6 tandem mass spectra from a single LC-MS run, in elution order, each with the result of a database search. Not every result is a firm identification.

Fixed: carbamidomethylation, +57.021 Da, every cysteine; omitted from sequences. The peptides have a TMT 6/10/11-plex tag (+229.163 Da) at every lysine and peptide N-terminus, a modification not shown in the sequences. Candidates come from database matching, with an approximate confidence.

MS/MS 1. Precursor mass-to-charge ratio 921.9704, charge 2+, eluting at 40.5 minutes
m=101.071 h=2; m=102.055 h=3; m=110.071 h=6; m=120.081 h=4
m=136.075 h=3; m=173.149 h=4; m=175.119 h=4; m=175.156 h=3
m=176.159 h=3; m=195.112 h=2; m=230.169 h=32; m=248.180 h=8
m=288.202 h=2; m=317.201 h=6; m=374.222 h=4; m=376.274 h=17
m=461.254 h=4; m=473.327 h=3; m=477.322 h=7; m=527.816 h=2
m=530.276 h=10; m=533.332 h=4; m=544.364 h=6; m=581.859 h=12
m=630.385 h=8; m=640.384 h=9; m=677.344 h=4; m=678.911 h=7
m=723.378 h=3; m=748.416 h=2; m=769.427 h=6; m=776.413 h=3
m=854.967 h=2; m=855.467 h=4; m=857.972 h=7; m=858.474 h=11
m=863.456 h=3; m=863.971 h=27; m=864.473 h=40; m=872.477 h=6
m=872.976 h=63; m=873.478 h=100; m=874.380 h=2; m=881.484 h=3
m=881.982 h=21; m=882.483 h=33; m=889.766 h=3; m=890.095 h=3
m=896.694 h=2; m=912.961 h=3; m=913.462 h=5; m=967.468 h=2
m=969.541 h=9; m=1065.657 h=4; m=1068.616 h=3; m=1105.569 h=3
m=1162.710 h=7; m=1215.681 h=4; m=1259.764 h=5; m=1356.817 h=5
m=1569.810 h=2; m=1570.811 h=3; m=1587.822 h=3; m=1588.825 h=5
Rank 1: SGSS[Phospho]FVSIEYTK 98%
Chemical formula: C74[13C]8H130N15[15N]2O28P
Calculated monoisotopic mass: 1841.9218 Da
Intensity explained: 52%
Backbone bonds with an ion: 10 of 11
Organism: Danio rerio
Marked peaks:
m=101.071 h=2 "?"; m=102.055 h=3 "imm(E)"; m=110.071 h=6 "?"; m=120.081 h=4 "imm(F)"
m=136.075 h=3 "imm(Y)"; m=173.149 h=4 "?"; m=175.119 h=4 "?"; m=175.156 h=3 "?"
m=176.159 h=3 "?"; m=195.112 h=2 "?"; m=230.169 h=32 "intact tag"; m=248.180 h=8 "?"
m=288.202 h=2 "?"; m=317.201 h=6 "b1"; m=374.222 h=4 "b2"; m=376.274 h=17 "y1"
m=461.254 h=4 "b3"; m=473.327 h=3 "?"; m=477.322 h=7 "y2"; m=527.816 h=2 "?"
m=530.276 h=10 "b4-H3PO4"; m=533.332 h=4 "?"; m=544.364 h=6 "?"; m=581.859 h=12 "?"
m=630.385 h=8 "?"; m=640.384 h=9 "y3"; m=677.344 h=4 "b5-H3PO4"; m=678.911 h=7 "?"
m=723.378 h=3 "?"; m=748.416 h=2 "?"; m=769.427 h=6 "y4"; m=776.413 h=3 "b6-H3PO4"
m=854.967 h=2 "?"; m=855.467 h=4 "?"; m=857.972 h=7 "?"; m=858.474 h=11 "?"
m=863.456 h=3 "?"; m=863.971 h=27 "?"; m=864.473 h=40 "?"; m=872.477 h=6 "?"
m=872.976 h=63 "prec-H3PO4 2+"; m=873.478 h=100 "prec-H3PO4 2+ iso1"; m=874.380 h=2 "b6"; m=881.484 h=3 "?"
m=881.982 h=21 "?"; m=882.483 h=33 "?"; m=889.766 h=3 "?"; m=890.095 h=3 "?"
m=896.694 h=2 "?"; m=912.961 h=3 "prec-H2O 2+"; m=913.462 h=5 "prec-H2O 2+ iso1"; m=967.468 h=2 "?"
m=969.541 h=9 "y6"; m=1065.657 h=4 "?"; m=1068.616 h=3 "y7"; m=1105.569 h=3 "b9-H3PO4"
m=1162.710 h=7 "?"; m=1215.681 h=4 "y8"; m=1259.764 h=5 "?"; m=1356.817 h=5 "?"
m=1569.810 h=2 "?"; m=1570.811 h=3 "?"; m=1587.822 h=3 "?"; m=1588.825 h=5 "?"

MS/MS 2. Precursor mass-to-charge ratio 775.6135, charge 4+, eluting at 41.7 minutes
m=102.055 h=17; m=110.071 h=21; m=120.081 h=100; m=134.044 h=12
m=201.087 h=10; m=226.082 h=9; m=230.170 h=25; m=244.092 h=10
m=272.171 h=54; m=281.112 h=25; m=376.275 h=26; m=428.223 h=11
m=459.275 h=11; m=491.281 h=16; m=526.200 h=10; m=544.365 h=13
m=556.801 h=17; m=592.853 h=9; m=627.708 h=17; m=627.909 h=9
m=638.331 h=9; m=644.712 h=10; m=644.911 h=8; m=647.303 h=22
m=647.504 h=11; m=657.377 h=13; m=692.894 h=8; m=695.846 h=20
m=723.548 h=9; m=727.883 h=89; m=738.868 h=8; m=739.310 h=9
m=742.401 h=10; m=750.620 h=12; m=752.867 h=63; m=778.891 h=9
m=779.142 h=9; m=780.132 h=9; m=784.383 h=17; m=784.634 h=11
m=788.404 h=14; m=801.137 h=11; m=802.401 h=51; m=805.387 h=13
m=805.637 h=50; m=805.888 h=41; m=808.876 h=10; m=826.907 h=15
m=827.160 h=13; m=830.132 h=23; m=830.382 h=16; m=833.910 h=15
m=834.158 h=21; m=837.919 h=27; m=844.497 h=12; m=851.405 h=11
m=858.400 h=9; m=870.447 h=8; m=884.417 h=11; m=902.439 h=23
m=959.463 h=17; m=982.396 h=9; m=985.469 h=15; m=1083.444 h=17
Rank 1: TIVEATHMYDNVAENVTNENVSS[Phospho]PR 85%; or TIVEATHMYDNVAENVTNENVS[Phospho]SPR 15%
Chemical formula: C124[13C]4H205N35[15N]O49PS
Calculated monoisotopic mass: 3098.4219 Da
Intensity explained: 37%
Backbone bonds with an ion: 15 of 24
Organism: Danio rerio
Marked peaks under the best match:
m=102.055 h=17 "imm(E)"; m=110.071 h=21 "imm(H)"; m=120.081 h=100 "?"; m=134.044 h=12 "?"
m=201.087 h=10 "?"; m=226.082 h=9 "?"; m=230.170 h=25 "intact tag"; m=244.092 h=10 "?"
m=272.171 h=54 "y2"; m=281.112 h=25 "?"; m=376.275 h=26 "?"; m=428.223 h=11 "y4-H3PO4"
m=459.275 h=11 "?"; m=491.281 h=16 "b7 2+"; m=526.200 h=10 "y4"; m=544.365 h=13 "?"
m=556.801 h=17 "b8 2+"; m=592.853 h=9 "?"; m=627.708 h=17 "?"; m=627.909 h=9 "?"
m=638.331 h=9 "b9 2+"; m=644.712 h=10 "?"; m=644.911 h=8 "?"; m=647.303 h=22 "?"
m=647.504 h=11 "?"; m=657.377 h=13 "?"; m=692.894 h=8 "?"; m=695.846 h=20 "b10 2+"
m=723.548 h=9 "?"; m=727.883 h=89 "?"; m=738.868 h=8 "?"; m=739.310 h=9 "y6"
m=742.401 h=10 "?"; m=750.620 h=12 "?"; m=752.867 h=63 "b11 2+"; m=778.891 h=9 "?"
m=779.142 h=9 "?"; m=780.132 h=9 "?"; m=784.383 h=17 "?"; m=784.634 h=11 "?"
m=788.404 h=14 "?"; m=801.137 h=11 "?"; m=802.401 h=51 "b12 2+"; m=805.387 h=13 "?"
m=805.637 h=50 "?"; m=805.888 h=41 "?"; m=808.876 h=10 "?"; m=826.907 h=15 "?"
m=827.160 h=13 "?"; m=830.132 h=23 "?"; m=830.382 h=16 "?"; m=833.910 h=15 "?"
m=834.158 h=21 "?"; m=837.919 h=27 "b13 2+"; m=844.497 h=12 "b6"; m=851.405 h=11 "?"
m=858.400 h=9 "?"; m=870.447 h=8 "?"; m=884.417 h=11 "y8-H3PO4"; m=902.439 h=23 "b14 2+"
m=959.463 h=17 "b15 2+"; m=982.396 h=9 "y8"; m=985.469 h=15 "y9-H3PO4"; m=1083.444 h=17 "y9"

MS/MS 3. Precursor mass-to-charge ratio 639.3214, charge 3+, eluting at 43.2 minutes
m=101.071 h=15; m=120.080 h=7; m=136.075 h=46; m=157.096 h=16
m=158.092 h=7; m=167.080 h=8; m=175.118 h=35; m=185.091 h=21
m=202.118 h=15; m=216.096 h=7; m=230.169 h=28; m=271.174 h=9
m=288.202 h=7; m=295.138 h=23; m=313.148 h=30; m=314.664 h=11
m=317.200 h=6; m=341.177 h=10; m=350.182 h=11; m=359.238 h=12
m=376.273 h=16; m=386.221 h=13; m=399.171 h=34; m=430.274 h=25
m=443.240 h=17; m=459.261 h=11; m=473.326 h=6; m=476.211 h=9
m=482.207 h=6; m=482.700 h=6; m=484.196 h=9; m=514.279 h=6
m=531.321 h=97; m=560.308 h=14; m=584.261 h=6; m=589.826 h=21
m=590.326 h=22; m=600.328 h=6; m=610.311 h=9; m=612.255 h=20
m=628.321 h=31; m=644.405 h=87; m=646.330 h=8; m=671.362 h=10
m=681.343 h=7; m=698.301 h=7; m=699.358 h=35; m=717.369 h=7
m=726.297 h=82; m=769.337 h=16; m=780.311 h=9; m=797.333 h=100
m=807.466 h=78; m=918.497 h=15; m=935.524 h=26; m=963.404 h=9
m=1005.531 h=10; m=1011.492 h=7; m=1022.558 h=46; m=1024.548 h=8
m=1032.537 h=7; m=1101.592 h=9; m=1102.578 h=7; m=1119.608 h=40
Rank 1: SS[Phospho]GANAPSQYITAALR 95%
Chemical formula: C76[13C]4H132N22[15N]O29P
Calculated monoisotopic mass: 1914.9403 Da
Intensity explained: 83%
Backbone bonds with an ion: 14 of 15
Organism: Danio rerio
Marked peaks:
m=101.071 h=15 "imm(Q)"; m=120.080 h=7 "?"; m=136.075 h=46 "imm(Y)"; m=157.096 h=16 "PS-CO internal"
m=158.092 h=7 "y1-NH3"; m=167.080 h=8 "PS-H2O internal"; m=175.118 h=35 "y1"; m=185.091 h=21 "PS internal"
m=202.118 h=15 "?"; m=216.096 h=7 "SQ internal"; m=230.169 h=28 "intact tag"; m=271.174 h=9 "y2-NH3"
m=288.202 h=7 "y2"; m=295.138 h=23 "PSQ-H2O internal"; m=313.148 h=30 "PSQ internal"; m=314.664 h=11 "?"
m=317.200 h=6 "b1"; m=341.177 h=10 "?"; m=350.182 h=11 "?"; m=359.238 h=12 "y3"
m=376.273 h=16 "?"; m=386.221 h=13 "b2-H3PO4"; m=399.171 h=34 "?"; m=430.274 h=25 "y4"
m=443.240 h=17 "b3-H3PO4"; m=459.261 h=11 "y8-H2O 2+"; m=473.326 h=6 "?"; m=476.211 h=9 "PSQY internal"
m=482.207 h=6 "?"; m=482.700 h=6 "?"; m=484.196 h=9 "b2"; m=514.279 h=6 "b4-H3PO4"
m=531.321 h=97 "y5"; m=560.308 h=14 "y10 2+"; m=584.261 h=6 "a4"; m=589.826 h=21 "?"
m=590.326 h=22 "?"; m=600.328 h=6 "?"; m=610.311 h=9 "?"; m=612.255 h=20 "b4"
m=628.321 h=31 "b5-H3PO4"; m=644.405 h=87 "y6"; m=646.330 h=8 "?"; m=671.362 h=10 "?"
m=681.343 h=7 "?"; m=698.301 h=7 "a5"; m=699.358 h=35 "b6-H3PO4"; m=717.369 h=7 "?"
m=726.297 h=82 "b5"; m=769.337 h=16 "a6"; m=780.311 h=9 "b6-NH3"; m=797.333 h=100 "b6"
m=807.466 h=78 "y7"; m=918.497 h=15 "y8-NH3"; m=935.524 h=26 "y8"; m=963.404 h=9 "b8-H2O"
m=1005.531 h=10 "y9-NH3"; m=1011.492 h=7 "b9-H3PO4"; m=1022.558 h=46 "y9"; m=1024.548 h=8 "?"
m=1032.537 h=7 "?"; m=1101.592 h=9 "y10-H2O"; m=1102.578 h=7 "y10-NH3"; m=1119.608 h=40 "y10"

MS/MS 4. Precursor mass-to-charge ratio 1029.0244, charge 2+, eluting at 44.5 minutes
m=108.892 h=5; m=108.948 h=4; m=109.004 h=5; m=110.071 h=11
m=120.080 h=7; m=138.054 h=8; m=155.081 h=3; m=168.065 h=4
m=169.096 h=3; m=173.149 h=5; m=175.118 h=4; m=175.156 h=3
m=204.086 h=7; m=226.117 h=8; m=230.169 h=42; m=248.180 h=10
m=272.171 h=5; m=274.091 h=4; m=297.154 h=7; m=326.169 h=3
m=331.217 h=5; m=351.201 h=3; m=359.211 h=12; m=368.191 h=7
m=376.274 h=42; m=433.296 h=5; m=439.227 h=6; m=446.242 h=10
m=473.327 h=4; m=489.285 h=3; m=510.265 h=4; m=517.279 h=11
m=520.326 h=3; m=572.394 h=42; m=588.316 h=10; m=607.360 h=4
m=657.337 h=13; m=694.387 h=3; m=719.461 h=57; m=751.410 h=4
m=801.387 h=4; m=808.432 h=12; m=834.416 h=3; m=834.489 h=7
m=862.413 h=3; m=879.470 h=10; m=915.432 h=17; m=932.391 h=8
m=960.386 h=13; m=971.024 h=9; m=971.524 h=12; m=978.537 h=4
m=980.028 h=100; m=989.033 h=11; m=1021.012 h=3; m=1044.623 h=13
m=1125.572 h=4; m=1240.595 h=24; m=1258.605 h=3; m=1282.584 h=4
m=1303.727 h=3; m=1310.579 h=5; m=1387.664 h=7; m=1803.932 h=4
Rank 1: ESAAS[Phospho]GSNPLDFPVK 70%; or ESAASGS[Phospho]NPLDFPVK 30%
Organism: Danio rerio
Marked peaks under the best match:
m=108.892 h=5 "?"; m=108.948 h=4 "?"; m=109.004 h=5 "?"; m=110.071 h=11 "?"
m=120.080 h=7 "imm(F)"; m=138.054 h=8 "?"; m=155.081 h=3 "?"; m=168.065 h=4 "?"
m=169.096 h=3 "?"; m=173.149 h=5 "?"; m=175.118 h=4 "?"; m=175.156 h=3 "?"
m=204.086 h=7 "?"; m=226.117 h=8 "?"; m=230.169 h=42 "intact tag"; m=248.180 h=10 "?"
m=272.171 h=5 "?"; m=274.091 h=4 "?"; m=297.154 h=7 "?"; m=326.169 h=3 "PLD internal"
m=331.217 h=5 "a1"; m=351.201 h=3 "?"; m=359.211 h=12 "b1"; m=368.191 h=7 "?"
m=376.274 h=42 "y1"; m=433.296 h=5 "?"; m=439.227 h=6 "?"; m=446.242 h=10 "b2"
m=473.327 h=4 "?"; m=489.285 h=3 "a3"; m=510.265 h=4 "?"; m=517.279 h=11 "b3"
m=520.326 h=3 "?"; m=572.394 h=42 "y3"; m=588.316 h=10 "b4"; m=607.360 h=4 "?"
m=657.337 h=13 "b5-H3PO4"; m=694.387 h=3 "?"; m=719.461 h=57 "y4"; m=751.410 h=4 "?"
m=801.387 h=4 "b7-H3PO4"; m=808.432 h=12 "?"; m=834.416 h=3 "?"; m=834.489 h=7 "y5"
m=862.413 h=3 "?"; m=879.470 h=10 "?"; m=915.432 h=17 "b8-H3PO4"; m=932.391 h=8 "?"
m=960.386 h=13 "?"; m=971.024 h=9 "?"; m=971.524 h=12 "?"; m=978.537 h=4 "?"
m=980.028 h=100 "prec-H3PO4 2+"; m=989.033 h=11 "?"; m=1021.012 h=3 "?"; m=1044.623 h=13 "y7"
m=1125.572 h=4 "b10-H3PO4"; m=1240.595 h=24 "b11-H3PO4"; m=1258.605 h=3 "?"; m=1282.584 h=4 "?"
m=1303.727 h=3 "?"; m=1310.579 h=5 "?"; m=1387.664 h=7 "b12-H3PO4"; m=1803.932 h=4 "?"

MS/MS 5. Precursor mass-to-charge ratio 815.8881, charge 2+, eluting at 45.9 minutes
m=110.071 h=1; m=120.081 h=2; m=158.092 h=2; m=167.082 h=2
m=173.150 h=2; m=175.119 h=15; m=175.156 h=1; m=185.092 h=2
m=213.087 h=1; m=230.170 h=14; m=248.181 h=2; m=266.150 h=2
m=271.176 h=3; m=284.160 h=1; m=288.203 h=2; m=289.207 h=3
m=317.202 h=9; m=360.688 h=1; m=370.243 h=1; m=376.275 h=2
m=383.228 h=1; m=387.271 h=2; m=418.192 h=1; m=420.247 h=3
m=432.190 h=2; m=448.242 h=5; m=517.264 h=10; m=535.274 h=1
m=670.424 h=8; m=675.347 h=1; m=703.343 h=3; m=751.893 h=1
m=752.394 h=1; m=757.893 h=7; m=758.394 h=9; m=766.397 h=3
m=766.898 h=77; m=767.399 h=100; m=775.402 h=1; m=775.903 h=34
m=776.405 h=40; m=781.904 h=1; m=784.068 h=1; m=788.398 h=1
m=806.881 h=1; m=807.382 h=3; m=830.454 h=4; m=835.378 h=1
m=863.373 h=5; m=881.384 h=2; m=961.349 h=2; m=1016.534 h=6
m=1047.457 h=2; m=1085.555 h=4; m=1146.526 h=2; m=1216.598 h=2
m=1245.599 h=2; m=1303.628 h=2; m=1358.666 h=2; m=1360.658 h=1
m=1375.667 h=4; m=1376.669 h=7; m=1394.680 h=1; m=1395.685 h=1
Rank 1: SMS[Phospho]WCPSVVLR 99%
Chemical formula: C65[13C]4H113N17[15N]O21PS2
Calculated monoisotopic mass: 1629.7611 Da
Intensity explained: 68%
Backbone bonds with an ion: 8 of 10
Organism: Danio rerio
Marked peaks:
m=110.071 h=1 "?"; m=120.081 h=2 "?"; m=158.092 h=2 "y1-NH3"; m=167.082 h=2 "PS-H2O internal"
m=173.150 h=2 "?"; m=175.119 h=15 "y1"; m=175.156 h=1 "?"; m=185.092 h=2 "PS internal"
m=213.087 h=1 "?"; m=230.170 h=14 "intact tag"; m=248.181 h=2 "?"; m=266.150 h=2 "PSV-H2O internal"
m=271.176 h=3 "y2-NH3"; m=284.160 h=1 "PSV internal"; m=288.203 h=2 "y2"; m=289.207 h=3 "a1"
m=317.202 h=9 "b1"; m=360.688 h=1 "?"; m=370.243 h=1 "y3-NH3"; m=376.275 h=2 "?"
m=383.228 h=1 "PSVV internal"; m=387.271 h=2 "y3"; m=418.192 h=1 "?"; m=420.247 h=3 "a2"
m=432.190 h=2 "?"; m=448.242 h=5 "b2"; m=517.264 h=10 "b3-H3PO4"; m=535.274 h=1 "?"
m=670.424 h=8 "y6"; m=675.347 h=1 "?"; m=703.343 h=3 "b4-H3PO4"; m=751.893 h=1 "?"
m=752.394 h=1 "?"; m=757.893 h=7 "?"; m=758.394 h=9 "?"; m=766.397 h=3 "?"
m=766.898 h=77 "prec-H3PO4 2+"; m=767.399 h=100 "prec-H3PO4 2+ iso1"; m=775.402 h=1 "?"; m=775.903 h=34 "?"
m=776.405 h=40 "?"; m=781.904 h=1 "?"; m=784.068 h=1 "?"; m=788.398 h=1 "?"
m=806.881 h=1 "prec-H2O 2+"; m=807.382 h=3 "prec-H2O 2+ iso1"; m=830.454 h=4 "y7"; m=835.378 h=1 "?"
m=863.373 h=5 "b5-H3PO4"; m=881.384 h=2 "?"; m=961.349 h=2 "b5"; m=1016.534 h=6 "y8"
m=1047.457 h=2 "b7-H3PO4"; m=1085.555 h=4 "y9-H3PO4"; m=1146.526 h=2 "b8-H3PO4"; m=1216.598 h=2 "y10-H3PO4"
m=1245.599 h=2 "b9-H3PO4"; m=1303.628 h=2 "?"; m=1358.666 h=2 "?"; m=1360.658 h=1 "?"
m=1375.667 h=4 "?"; m=1376.669 h=7 "?"; m=1394.680 h=1 "?"; m=1395.685 h=1 "?"

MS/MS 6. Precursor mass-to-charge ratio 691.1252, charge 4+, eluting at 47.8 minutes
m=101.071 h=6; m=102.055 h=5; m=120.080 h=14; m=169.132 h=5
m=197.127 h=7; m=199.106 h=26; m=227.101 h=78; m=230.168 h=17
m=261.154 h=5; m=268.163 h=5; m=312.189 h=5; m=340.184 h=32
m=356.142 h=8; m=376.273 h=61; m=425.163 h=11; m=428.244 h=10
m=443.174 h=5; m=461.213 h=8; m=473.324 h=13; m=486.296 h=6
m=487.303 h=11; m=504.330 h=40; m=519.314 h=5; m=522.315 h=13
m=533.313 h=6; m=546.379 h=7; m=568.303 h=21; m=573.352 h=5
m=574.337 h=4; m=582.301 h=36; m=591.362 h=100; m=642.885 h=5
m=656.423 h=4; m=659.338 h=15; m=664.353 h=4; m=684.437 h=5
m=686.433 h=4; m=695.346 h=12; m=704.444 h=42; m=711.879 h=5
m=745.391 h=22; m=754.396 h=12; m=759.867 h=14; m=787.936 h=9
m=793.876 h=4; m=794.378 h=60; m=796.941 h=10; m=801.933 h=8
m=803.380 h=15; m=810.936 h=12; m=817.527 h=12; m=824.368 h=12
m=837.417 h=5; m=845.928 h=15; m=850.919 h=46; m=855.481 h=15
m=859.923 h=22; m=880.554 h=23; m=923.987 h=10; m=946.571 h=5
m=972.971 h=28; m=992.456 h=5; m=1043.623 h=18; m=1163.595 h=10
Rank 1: EAIRSS[Phospho]PIPEESIPEILSQK 75%; or EAIRS[Phospho]SPIPEESIPEILSQK 20%
Organism: Danio rerio
Marked peaks under the best match:
m=101.071 h=6 "imm(Q)"; m=102.055 h=5 "imm(E)"; m=120.080 h=14 "?"; m=169.132 h=5 "?"
m=197.127 h=7 "?"; m=199.106 h=26 "PE-CO internal"; m=227.101 h=78 "PE internal"; m=230.168 h=17 "intact tag"
m=261.154 h=5 "?"; m=268.163 h=5 "?"; m=312.189 h=5 "?"; m=340.184 h=32 "IPE internal"
m=356.142 h=8 "PEE internal"; m=376.273 h=61 "y1"; m=425.163 h=11 "?"; m=428.244 h=10 "b6-H3PO4 2+"
m=443.174 h=5 "PEES internal"; m=461.213 h=8 "?"; m=473.324 h=13 "?"; m=486.296 h=6 "?"
m=487.303 h=11 "y2-NH3"; m=504.330 h=40 "y2"; m=519.314 h=5 "?"; m=522.315 h=13 "y7 2+"
m=533.313 h=6 "b8-H3PO4 2+"; m=546.379 h=7 "?"; m=568.303 h=21 "?"; m=573.352 h=5 "y3-H2O"
m=574.337 h=4 "y3-NH3"; m=582.301 h=36 "b8 2+"; m=591.362 h=100 "y3"; m=642.885 h=5 "?"
m=656.423 h=4 "?"; m=659.338 h=15 "?"; m=664.353 h=4 "?"; m=684.437 h=5 "?"
m=686.433 h=4 "y4-H2O"; m=695.346 h=12 "b10 2+"; m=704.444 h=42 "y4"; m=711.879 h=5 "?"
m=745.391 h=22 "?"; m=754.396 h=12 "b12-H3PO4 2+"; m=759.867 h=14 "b11 2+"; m=787.936 h=9 "?"
m=793.876 h=4 "?"; m=794.378 h=60 "b12-H2O 2+"; m=796.941 h=10 "?"; m=801.933 h=8 "?"
m=803.380 h=15 "b12 2+"; m=810.936 h=12 "b13-H3PO4 2+"; m=817.527 h=12 "y5"; m=824.368 h=12 "?"
m=837.417 h=5 "?"; m=845.928 h=15 "?"; m=850.919 h=46 "b13-H2O 2+"; m=855.481 h=15 "b6-H3PO4"
m=859.923 h=22 "b13 2+"; m=880.554 h=23 "?"; m=923.987 h=10 "b15-H3PO4 2+"; m=946.571 h=5 "y6"
m=972.971 h=28 "b15 2+"; m=992.456 h=5 "?"; m=1043.623 h=18 "y7"; m=1163.595 h=10 "b8"

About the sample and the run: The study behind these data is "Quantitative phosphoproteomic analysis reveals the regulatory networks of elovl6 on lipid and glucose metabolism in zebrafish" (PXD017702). Sample from Danio rerio. The study asks how loss of the fatty acid elongase elovl6 rewires lipid and glucose metabolism in zebrafish liver. Livers of wild-type and elovl6 knockout fish (three fish pooled per sample, three samples per genotype) were analysed by transcriptomics, TMT proteomics and TMT phosphoproteomics. These runs are high-pH fractions of one TMT-labelled, phosphopeptide-enriched pool holding both genotypes. Sample conditions: material: liver; extract: IMAC phosphopeptide enrichment; tmt mix: wild type and elovl6 knockout livers. enzyme=trypsin. Spectra were acquired by HCD fragmentation; the instrument was Q Exactive Plus.